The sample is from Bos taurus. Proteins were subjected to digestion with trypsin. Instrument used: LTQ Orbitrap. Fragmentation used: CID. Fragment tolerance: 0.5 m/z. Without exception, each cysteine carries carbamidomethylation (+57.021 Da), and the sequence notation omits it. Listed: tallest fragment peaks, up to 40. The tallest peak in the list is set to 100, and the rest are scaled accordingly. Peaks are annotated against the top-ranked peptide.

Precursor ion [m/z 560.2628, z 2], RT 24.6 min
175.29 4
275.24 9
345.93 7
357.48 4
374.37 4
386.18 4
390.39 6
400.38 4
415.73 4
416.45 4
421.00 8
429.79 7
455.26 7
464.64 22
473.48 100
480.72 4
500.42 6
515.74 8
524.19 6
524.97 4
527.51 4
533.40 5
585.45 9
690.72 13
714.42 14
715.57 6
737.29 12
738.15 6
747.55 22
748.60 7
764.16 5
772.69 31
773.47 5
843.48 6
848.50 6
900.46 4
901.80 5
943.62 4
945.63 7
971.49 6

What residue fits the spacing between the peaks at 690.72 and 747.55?
For a gap of 56.83, the match is glycine (G), with residue mass 57.02.

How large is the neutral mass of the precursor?
Taking the proton mass 1.00728 off the m/z and then multiplying by 2 gives 1118.511 Da.

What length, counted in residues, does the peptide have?
Residue count: 10.

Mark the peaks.
y8^2+ or b9^2+ 473.48; y6 747.55; y8-H2O^2+ or b9-H2O^2+ 464.64; y5 690.72; b6-H2O^2+ 275.24; y6 iso1 748.60; y5^2+ 345.93; y7 848.50; y3 390.39; y6^2+ 374.37

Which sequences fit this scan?
SSPTGHYSQR (98%)

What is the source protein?
OCIA domain-containing protein 1 (Ociad1, Q5E948), residues 122 to 131.

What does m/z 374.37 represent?
The peak at m/z 374.37 belongs to y6^2+, i.e. the last 6 residues (GHYSQR), charge 2+.

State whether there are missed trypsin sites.
Zero missed sites.

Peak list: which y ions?
y3, y5, y6 and y7.